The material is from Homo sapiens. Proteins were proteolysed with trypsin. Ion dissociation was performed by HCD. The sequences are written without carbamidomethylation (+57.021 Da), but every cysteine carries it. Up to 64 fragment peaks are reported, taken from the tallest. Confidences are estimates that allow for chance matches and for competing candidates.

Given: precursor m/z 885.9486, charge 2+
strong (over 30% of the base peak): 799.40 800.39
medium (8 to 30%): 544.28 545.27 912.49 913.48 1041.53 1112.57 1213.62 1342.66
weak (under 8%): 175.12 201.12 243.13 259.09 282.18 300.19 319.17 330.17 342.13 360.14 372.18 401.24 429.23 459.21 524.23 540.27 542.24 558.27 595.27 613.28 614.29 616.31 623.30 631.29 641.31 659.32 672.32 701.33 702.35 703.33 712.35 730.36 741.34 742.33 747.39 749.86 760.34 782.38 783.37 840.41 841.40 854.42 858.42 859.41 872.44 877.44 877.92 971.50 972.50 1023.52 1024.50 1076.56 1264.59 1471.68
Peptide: VSLEETAQLPSAPQ(+0.98)GSR
Chance of being right: 0.99
Molecular formula: C74H123N21O29 | Calculated mass: 1769.8796 Da | Precursor error: +1.7 ppm | Explained intensity: 69% | Bonds covered: 12 of 16 | Protein: Partner of Y14 and mago (PYM1, Q9BRP8) | Taxon: Homo sapiens | Measured neutral mass: 1769.883 Da
Interpreted peaks: 175.12 (y1); 319.17 (y3); 545.27 (y5); 616.31 (y6); 703.33 (y7); 800.39 (y8); 913.48 (y9); 1041.53 (y10); 1112.57 (y11); 1213.62 (y12); 1342.66 (y13); 1471.68 (y14); 300.19 (b3); 429.23 (b4); 558.27 (b5); 659.32 (b6); 730.36 (b7); 858.42 (b8); 971.50 (b9); 782.38 (y8-H2O); 783.37 (y8-NH3); 1023.52 (y10-H2O); 1024.50 (y10-NH3); 282.18 (b3-H2O); 540.27 (b5-H2O); 641.31 (b6-H2O); 712.35 (b7-H2O); 840.41 (b8-H2O); 841.40 (b8-NH3); 401.24 (a4); 877.44 (precursor-NH3²⁺); 201.12 (internal SL); 243.13 (internal LE); 259.09 (internal EE); 330.17 (internal SLE); 342.13 (internal EET-H2O); 360.14 (internal EET); 372.18 (internal LEE); 459.21 (internal SLEE)